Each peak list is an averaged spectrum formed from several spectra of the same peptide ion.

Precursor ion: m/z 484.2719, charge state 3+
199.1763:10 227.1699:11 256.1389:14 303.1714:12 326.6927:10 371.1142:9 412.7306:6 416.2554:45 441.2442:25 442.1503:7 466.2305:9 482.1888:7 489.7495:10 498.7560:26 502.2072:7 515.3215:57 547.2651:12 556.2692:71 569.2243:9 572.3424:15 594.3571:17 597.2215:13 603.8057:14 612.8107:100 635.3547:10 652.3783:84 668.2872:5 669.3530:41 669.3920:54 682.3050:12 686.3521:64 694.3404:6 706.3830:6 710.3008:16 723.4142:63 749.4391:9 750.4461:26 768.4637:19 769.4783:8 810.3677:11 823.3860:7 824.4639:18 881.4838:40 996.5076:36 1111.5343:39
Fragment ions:
mz,ion
612.8107,y_11^2
652.3783,y_5
556.2692,y_10^2
723.4142,y_6
515.3215,y_4
416.2554,y_3
669.3530,y_12^2
881.4838,y_8
1111.5343,y_10
996.5076,y_9
498.7560,y_9^2
441.2442,y_8^2
824.4639,y_7
603.8057,y_11-H2O^2
547.2651,y_10-H2O^2
303.1714,y_2
227.1699,b_2
635.3547,y_5-NH3
326.6927,y_5^2
489.7495,y_9-H2O^2
199.1763,a_2
706.3830,y_6-NH3
412.7306,y_7^2
Suggested sequence: ILLDDGTAHVLQR
Estimated confidence: 0.99
Modifications: none; Chemical formula: C63H107N19O20; Bond coverage: 11 of 12

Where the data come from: Sample species: Zea mays. Tandem mass spectra were obtained by CID.